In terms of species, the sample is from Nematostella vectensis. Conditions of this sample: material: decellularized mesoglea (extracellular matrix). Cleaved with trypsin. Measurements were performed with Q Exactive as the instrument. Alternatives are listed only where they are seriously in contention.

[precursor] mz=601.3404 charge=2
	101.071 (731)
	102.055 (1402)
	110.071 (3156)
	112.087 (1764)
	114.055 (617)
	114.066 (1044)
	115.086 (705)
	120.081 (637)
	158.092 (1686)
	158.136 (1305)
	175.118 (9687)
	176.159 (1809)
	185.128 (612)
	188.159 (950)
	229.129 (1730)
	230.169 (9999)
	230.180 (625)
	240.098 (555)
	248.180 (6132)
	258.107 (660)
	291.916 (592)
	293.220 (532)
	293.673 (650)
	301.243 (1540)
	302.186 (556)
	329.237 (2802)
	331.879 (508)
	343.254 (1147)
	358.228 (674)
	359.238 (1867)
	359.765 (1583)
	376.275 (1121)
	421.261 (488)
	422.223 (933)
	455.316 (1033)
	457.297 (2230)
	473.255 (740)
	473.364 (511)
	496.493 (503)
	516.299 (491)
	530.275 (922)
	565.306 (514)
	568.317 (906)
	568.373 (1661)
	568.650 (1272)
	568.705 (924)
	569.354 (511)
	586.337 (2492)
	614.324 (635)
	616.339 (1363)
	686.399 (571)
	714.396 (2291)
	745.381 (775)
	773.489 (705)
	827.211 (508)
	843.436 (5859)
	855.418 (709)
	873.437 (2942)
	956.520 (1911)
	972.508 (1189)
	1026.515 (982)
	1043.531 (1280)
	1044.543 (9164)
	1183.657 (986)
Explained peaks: 175.118 (y1); 359.238 (y3); 616.339 (y5); 745.381 (y6); 873.437 (y7); 329.237 (b1); 457.297 (b2); 586.337 (b3); 714.396 (b4); 843.436 (b5); 956.520 (b6); 158.092 (y1-NH3); 229.129 (y2-NH3); 301.243 (a1); 686.399 (a4); 101.071 (imm(Q)); 102.055 (imm(E)); 112.087 (imm(R-NH3)); 230.169 (cleaved tag)
Candidates, best first: {"[TMT6plex]-VQEQEIAR": "99%"}
Chemical formula: C48[13C]4H89N14[15N]O17
Theoretical neutral mass: 1200.6665 Da
Intensity explained: 50%
Backbone bonds with an ion: 7 of 7
Protein: Band 7 domain-containing protein (NEMVEDRAFT_v1g160746, A7RMZ4)
Location: 269-276
Protein's organism: Nematostella vectensis
Neutral mass: 1200.666 Da
Residues whose order the peaks leave open: none